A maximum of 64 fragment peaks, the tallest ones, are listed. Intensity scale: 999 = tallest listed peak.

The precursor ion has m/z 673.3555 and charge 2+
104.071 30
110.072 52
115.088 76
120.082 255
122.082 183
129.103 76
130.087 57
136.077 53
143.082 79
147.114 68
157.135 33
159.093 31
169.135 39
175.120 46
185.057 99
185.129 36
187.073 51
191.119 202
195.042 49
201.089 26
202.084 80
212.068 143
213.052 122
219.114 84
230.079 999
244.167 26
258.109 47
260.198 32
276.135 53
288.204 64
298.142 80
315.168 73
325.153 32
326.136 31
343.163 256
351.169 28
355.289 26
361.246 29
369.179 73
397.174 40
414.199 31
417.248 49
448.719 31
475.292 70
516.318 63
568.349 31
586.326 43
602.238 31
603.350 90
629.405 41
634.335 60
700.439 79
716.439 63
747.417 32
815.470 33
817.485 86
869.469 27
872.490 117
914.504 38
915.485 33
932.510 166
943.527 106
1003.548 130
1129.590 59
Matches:
1. DNLADTIQNTLK [99%]
PTMs: none; Precursor error: +5.9 ppm; Share of listed intensity explained: 54%; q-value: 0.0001; From protein: Uncharacterized protein (8035856, B7Q4P0); Protein positions: 97-108; Species: Ixodes scapularis
Assigned peaks: 129.103 (y_1-H2O), 130.087 (y_1-NH3), 147.114 (y_1), 157.135 (int(LA-CO)), 185.129 (int(LA)), 187.073 (int(AD)), 202.084 (a_2), 212.068 (b_2-H2O), 213.052 (b_2-NH3), 230.079 (b_2), 260.198 (y_2), 315.168 (a_3), 325.153 (b_3-H2O), 326.136 (b_3-NH3), 343.163 (b_3), 361.246 (y_3), 397.174 (b_4-NH3), 414.199 (b_4), 475.292 (y_4), 586.326 (y_5-NH3), 603.350 (y_5), 716.439 (y_6), 817.485 (y_7), 914.504 (y_8-H2O), 915.485 (y_8-NH3), 932.510 (y_8), 1003.548 (y_9)
Likely interfering peptide: AFGEAGDALVELR, charge 2, m/z 674.35; its peaks: 175.120 (y_1), 219.114 (b_2), 276.135 (b_3), 288.204 (y_2), 417.248 (y_3), 516.318 (y_4), 629.405 (y_5), 700.439 (y_6), 815.470 (y_7), 872.490 (y_8), 943.527 (y_9), 1129.590 (y_11)

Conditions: Species in the dataset: Ixodes scapularis and Oryctolagus cuniculus. Sample details: extract: urea protein extract, trypsin digest. Enzyme: trypsin. Instrument = Q Exactive HF.